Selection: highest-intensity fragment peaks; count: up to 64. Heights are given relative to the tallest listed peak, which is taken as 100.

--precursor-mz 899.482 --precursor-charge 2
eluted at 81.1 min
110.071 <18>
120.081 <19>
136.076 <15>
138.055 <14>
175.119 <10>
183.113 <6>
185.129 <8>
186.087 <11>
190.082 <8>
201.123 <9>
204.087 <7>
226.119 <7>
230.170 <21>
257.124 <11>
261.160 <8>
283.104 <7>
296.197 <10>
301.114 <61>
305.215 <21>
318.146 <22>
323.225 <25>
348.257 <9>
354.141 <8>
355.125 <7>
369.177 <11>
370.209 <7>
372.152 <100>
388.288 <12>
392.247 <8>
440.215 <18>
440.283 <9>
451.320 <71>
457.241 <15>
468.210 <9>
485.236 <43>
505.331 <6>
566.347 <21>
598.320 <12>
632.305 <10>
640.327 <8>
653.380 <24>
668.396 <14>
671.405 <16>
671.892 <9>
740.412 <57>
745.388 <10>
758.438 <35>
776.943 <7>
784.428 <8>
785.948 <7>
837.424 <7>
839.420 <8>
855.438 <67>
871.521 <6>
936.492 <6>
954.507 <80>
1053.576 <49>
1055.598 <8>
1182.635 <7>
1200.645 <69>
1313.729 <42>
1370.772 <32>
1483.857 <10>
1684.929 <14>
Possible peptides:
  DGQAIIFVVDSSDK[TMTpro]	0.99
Molecular formula: C73[13C]7H129N17[15N]2O27 | Calculated monoisotopic mass: 1796.9481 Da | Bond coverage: 11 of 13 | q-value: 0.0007 | Protein match: ADP-ribosylation factor-like protein 6 (Arl6, A0ABK0LT77) | Residues: 115-128 | Taxon: Rattus norvegicus | Stretches of unproven order: D1-Q3
Peaks accounted for: 372.15: b4; 954.51: y6; 451.32: y1; 1200.65: y8; 855.44: y5; 301.11: b3; 740.41: y4; 1053.58: y7; 485.24: b5; 1313.73: y9; 653.38: y3; 305.22: tag ion; 566.35: y2; 120.08: F immonium; 457.24: a5; 598.32: b6; 186.09: int GQ; 257.12: int GQA; 745.39: b7; 468.21: b5-NH3; 185.13: int AI; 261.16: int IF; 354.14: b4-H2O; 283.10: b3-H2O; 355.13: b4-NH3; 837.42: y5-H2O; 370.21: int GQAI; 1182.64: y8-H2O; 936.49: y6-H2O

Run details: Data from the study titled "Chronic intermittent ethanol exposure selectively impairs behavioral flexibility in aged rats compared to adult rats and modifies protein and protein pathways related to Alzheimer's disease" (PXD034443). The sample was taken from Rattus norvegicus. Conditions of this sample: material: hippocampus; time: young adult (8 weeks old at start); tmt mix: ethanol gavage and water gavage rats; fraction: 16. Digestion protease: trypsin. Data were collected on Q Exactive HF.